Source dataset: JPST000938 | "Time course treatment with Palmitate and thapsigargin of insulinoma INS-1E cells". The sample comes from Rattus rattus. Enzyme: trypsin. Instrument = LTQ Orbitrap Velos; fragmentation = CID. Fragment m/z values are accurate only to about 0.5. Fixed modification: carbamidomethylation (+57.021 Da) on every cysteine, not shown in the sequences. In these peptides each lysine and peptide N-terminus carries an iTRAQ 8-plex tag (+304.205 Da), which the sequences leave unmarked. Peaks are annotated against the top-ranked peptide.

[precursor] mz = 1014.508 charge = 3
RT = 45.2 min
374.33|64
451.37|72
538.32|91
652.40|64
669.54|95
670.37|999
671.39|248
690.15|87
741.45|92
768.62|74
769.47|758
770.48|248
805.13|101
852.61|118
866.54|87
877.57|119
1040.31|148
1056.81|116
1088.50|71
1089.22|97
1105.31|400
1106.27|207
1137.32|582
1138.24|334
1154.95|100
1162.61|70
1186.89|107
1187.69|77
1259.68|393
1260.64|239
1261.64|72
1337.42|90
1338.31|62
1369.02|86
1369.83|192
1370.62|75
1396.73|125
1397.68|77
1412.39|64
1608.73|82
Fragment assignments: 451.37 = y1 | 538.32 = y2 | 852.61 = y5 | 1162.61 = y7 | 1259.68 = y8 | 1396.73 = y9 | 1608.73 = y11 | 805.13 = y11^2 | 1040.31 = y15^2 | 1088.50 = y16^2 | 1137.32 = y17^2 | 1186.89 = y18^2 | 670.37 = b3 | 769.47 = b4 | 866.54 = b5 | 374.33 = y4-H2O^2 | 652.40 = b3-H2O | 741.45 = a4 | 671.39 = b3 iso1 | 770.48 = b4 iso1 | 1260.64 = y8 iso1 | 1397.68 = y9 iso1
First choice: SYDVPPPPM[+15.9949]EPDHPFYSNISK (very strong)
PTMs: oxidation on M9
Chemical formula: C125[13C]14H205N31[15N]2O41S
Calculated mass: 3040.5102 Da
Explained intensity: 67%
Cleavages seen: 11 of 20
Source protein: Phosphoglycerate mutase 1 (Pgam1, P25113)
Stretches of unproven order: S1-D3, P7-E10, P11-D12, F15-Y16, S17-I19